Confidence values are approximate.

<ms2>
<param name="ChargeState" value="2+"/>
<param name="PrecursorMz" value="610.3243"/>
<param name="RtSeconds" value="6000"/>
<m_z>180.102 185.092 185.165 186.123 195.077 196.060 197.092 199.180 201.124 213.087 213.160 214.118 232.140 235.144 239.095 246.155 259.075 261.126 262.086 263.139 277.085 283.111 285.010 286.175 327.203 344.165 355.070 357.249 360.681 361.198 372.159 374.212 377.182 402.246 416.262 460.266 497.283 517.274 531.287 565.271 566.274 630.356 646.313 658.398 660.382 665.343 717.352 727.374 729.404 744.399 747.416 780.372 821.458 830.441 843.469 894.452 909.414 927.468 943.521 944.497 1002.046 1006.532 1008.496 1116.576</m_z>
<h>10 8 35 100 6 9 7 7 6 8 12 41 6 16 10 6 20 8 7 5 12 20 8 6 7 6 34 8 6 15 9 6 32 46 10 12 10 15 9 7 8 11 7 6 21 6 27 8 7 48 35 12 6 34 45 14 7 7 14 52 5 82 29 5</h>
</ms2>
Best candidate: NVYVNLDGVAR, 99%
Elemental formula: C53H86N16O17 | Calculated monoisotopic mass: 1218.6357 Da | Matched intensity: 42% | Bonds covered: 7 of 10 | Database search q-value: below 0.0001 | Taxon: Chlorobaculum tepidum | Measured neutral mass: 1218.634 Da
Labelled peaks:
* 186.123 = a2
* 197.092 = b2-NH3
* 214.118 = b2
* 235.144 = int. VY-CO
* 246.155 = y2
* 263.139 = int. VY
* 377.182 = b3
* 402.246 = y4
* 517.274 = y5
* 630.356 = y6
* 727.374 = y7-NH3
* 744.399 = y7
* 843.469 = y8
* 1006.532 = y9
Probable second peptide in the scan: IVNM[Oxidation]SSLVWR/2 at m/z 610.83, with b2 213.160, b3 327.203, y2 361.198, y3 460.266, y5 660.382, y6 747.416, y7 894.452, y8 1008.496

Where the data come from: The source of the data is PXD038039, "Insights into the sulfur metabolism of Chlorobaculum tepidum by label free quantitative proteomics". The sample originates from Chlorobaculum tepidum TLS. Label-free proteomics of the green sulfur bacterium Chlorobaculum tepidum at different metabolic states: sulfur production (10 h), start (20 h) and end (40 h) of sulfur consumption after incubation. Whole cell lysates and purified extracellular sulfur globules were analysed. The sample: material: whole cell lysate; time: 40 hours post incubation. The protease used was trypsin. For these spectra the fragmentation method was HCD.